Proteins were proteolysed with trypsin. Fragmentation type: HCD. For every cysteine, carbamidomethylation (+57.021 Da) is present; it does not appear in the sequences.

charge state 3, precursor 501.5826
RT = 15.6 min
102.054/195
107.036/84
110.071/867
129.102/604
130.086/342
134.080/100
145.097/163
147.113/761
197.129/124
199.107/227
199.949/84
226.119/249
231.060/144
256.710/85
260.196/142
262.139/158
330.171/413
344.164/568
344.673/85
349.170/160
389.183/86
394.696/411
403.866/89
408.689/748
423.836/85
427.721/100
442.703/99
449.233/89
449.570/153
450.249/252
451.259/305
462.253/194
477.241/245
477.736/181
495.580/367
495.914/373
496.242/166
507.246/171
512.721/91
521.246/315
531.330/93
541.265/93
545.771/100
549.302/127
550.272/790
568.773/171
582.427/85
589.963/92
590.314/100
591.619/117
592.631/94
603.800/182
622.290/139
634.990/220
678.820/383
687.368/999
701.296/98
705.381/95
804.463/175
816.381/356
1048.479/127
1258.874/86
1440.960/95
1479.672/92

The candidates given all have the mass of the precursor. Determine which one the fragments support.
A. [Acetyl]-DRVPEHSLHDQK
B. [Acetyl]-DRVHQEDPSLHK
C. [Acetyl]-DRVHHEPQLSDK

Option C. The counts of b and y ions that match are 3 for A, 5 for B and 14 for C.

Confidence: very strong, 99%
Annotation:
immonium E 102.054
immonium H 110.071
y1-H2O 129.102
y1-NH3 130.086
y1 147.113
int. PQ 226.119
y2 262.139
b5++ 344.164
y3 349.170
b6++ 408.689
y11+++ 449.233
y4 462.253
y8++ 477.241
p-H2O+++ 495.580
p-NH3+++ 495.914
b8++ 521.246
int. PQLSD 541.265
y9++ 545.771
b4 550.272
b9-H2O++ 568.773
y5 590.314
b11++ 678.820
y6 687.368
b6 816.381